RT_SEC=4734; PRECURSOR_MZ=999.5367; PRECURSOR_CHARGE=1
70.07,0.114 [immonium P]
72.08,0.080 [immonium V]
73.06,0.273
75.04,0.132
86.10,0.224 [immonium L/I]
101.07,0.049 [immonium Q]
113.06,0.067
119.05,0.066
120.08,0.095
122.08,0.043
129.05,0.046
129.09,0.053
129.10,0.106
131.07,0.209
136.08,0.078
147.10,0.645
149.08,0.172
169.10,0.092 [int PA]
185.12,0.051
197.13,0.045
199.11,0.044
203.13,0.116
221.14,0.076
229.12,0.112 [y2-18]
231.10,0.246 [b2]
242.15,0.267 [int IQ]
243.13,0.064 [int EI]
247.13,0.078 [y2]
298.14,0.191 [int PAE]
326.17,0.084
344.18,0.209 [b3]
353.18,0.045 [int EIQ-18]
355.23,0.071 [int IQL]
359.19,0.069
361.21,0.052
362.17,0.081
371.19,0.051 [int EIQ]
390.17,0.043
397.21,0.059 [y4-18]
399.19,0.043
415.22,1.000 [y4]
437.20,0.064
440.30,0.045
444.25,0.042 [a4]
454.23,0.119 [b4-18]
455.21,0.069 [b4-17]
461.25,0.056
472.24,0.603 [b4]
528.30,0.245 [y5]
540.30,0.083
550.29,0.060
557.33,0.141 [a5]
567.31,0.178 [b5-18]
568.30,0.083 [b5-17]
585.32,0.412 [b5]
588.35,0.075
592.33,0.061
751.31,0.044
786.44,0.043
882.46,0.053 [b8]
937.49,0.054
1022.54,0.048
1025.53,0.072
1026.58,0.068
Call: TEIQLPAEV
Confidence: 99%
Mods: none; Chemical formula: C44H74N10O16; Calculated mass: 998.5284 Da; Precursor error: +1.0 ppm; Source protein: E3 ubiquitin-protein ligase E3D (UBE3D, Q7Z6J8); Residues: 53-61

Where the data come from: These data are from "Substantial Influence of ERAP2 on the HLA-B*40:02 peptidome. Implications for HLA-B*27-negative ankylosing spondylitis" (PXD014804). The sample was taken from Homo sapiens. Recorded for this sample: strain: HMy2.C1R transfected with HLA-B*40:02; material: B lymphoblastoid cells; extract: HLA class I-bound peptides (W6/32 immunoaffinity, acid elution). The peptides were not produced by a protease digestion step. The instrument was Q Exactive, and the fragmentation method was HCD.